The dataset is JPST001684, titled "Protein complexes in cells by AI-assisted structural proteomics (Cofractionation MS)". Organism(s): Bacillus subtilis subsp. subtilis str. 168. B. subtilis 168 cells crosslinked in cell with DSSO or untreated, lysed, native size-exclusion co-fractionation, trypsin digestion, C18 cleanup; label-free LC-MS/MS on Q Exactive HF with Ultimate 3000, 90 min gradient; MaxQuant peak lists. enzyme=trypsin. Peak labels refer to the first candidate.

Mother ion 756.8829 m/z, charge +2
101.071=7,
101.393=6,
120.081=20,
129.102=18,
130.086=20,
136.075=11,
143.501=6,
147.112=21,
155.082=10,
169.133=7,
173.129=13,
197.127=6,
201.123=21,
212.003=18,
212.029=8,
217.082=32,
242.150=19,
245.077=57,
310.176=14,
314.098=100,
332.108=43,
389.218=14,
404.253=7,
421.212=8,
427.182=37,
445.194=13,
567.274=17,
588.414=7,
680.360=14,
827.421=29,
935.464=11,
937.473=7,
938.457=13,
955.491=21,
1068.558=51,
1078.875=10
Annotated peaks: 147.112 -> y_1 | 310.176 -> y_2 | 567.274 -> y_4 | 680.360 -> y_5 | 827.421 -> y_6 | 955.491 -> y_7 | 1068.558 -> y_8 | 245.077 -> b_2 | 332.108 -> b_3 | 445.194 -> b_4 | 129.102 -> y_1-H2O | 130.086 -> y_1-NH3 | 421.212 -> y_3-NH3 | 937.473 -> y_7-H2O | 938.457 -> y_7-NH3 | 314.098 -> b_3-H2O | 427.182 -> b_4-H2O | 217.082 -> a_2 | 173.129 -> int SI-CO | 201.123 -> int SI | 242.150 -> int IQ | 389.218 -> int IQF | 101.071 -> Imm-Q | 120.081 -> Imm-F | 136.075 -> Imm-Y
Call: DESIIQFIEQYK
Certainty: firm, 99%
Also possible: none
Mods: none; Elemental formula: C69H105N15O23; Theoretical neutral mass: 1511.7508 Da; Error: +0.3 ppm; Explained intensity: 87%; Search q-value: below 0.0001; From protein: Glutamate--tRNA ligase (gltX, P22250); Location: 257-268; Measured neutral mass: 1511.751 Da; Order not fixed by the main ion series: D1-E2, E9-Q10